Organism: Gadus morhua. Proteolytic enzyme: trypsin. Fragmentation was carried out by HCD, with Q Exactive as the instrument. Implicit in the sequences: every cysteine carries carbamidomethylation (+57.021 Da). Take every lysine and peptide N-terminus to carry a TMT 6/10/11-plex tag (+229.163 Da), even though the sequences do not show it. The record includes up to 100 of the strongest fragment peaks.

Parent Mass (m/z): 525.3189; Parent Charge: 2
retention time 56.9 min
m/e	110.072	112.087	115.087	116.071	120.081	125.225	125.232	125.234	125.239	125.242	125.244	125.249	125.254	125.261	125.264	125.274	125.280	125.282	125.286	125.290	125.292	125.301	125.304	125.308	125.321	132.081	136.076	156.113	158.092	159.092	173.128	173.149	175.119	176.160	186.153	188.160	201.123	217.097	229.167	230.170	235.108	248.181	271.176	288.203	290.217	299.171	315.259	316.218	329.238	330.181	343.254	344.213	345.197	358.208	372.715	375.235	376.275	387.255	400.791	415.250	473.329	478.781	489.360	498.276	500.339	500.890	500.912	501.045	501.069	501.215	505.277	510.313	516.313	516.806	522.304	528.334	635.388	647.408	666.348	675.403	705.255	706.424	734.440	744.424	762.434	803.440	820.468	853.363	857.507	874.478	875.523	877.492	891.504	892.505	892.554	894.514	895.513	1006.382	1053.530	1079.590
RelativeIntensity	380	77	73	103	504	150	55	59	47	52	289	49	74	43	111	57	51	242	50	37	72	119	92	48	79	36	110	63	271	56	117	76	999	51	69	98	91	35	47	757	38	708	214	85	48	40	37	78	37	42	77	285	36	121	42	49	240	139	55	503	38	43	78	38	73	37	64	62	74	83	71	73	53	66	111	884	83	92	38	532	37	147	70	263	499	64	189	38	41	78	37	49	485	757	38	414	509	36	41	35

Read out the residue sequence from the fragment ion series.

The neutral mass calculated from the precursor m/z 525.3189 and charge 2+ is 1048.623 Da.

y ions: C-terminus first, starting mass water plus a proton (19.018):
y1 175.119: +156.101 = R
y2 288.203: +113.084 = L/I
y3 375.235: +87.032 = S
y4 522.304: +147.069 = F
y5 635.388: +113.084 = L/I
y6 706.424: +71.036 = A
End of the y ladder to MH+: 343.21 = N with the terminal +229.16

For the b series, read from the N-terminus and start from a proton (1.007):
b1 344.213: +343.206 = N with the terminal +229.16
b2 415.250: +71.037 = A
b3 528.334: +113.084 = L/I
b4 675.403: +147.069 = F
b5 762.434: +87.031 = S
b6 875.523: +113.089 = L/I
From the end of the b ladder to the whole peptide (MH+, less water): 156.10 = R

Peptide matched to the spectrum: NALFSLR, computed mass 1048.623 Da. The masses do not tell L from I, so that choice is not read from the ladders.

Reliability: confident, 99%
Ion assignments: [(112.087, "imm R-NH3"), (120.081, "imm F"), (158.092, "y1-NH3+"), (173.128, "SL-CO internal"), (175.119, "y1+"), (201.123, "SL internal"), (217.097, "FS-H2O internal"), (230.170, "whole tag"), (235.108, "FS internal"), (271.176, "y2-NH3+"), (288.203, "y2+"), (316.218, "a1+"), (344.213, "b1+"), (358.208, "y3-NH3+"), (375.235, "y3+"), (387.255, "a2+"), (415.250, "b2+"), (500.339, "a3+"), (505.277, "y4-NH3+"), (516.313, "prec-H2O++"), (516.806, "prec-NH3++"), (522.304, "y4+"), (528.334, "b3+"), (635.388, "y5+"), (647.408, "a4+"), (675.403, "b4+"), (706.424, "y6+"), (734.440, "a5+"), (744.424, "b5-H2O+"), (762.434, "b5+"), (857.507, "b6-H2O+"), (875.523, "b6+")]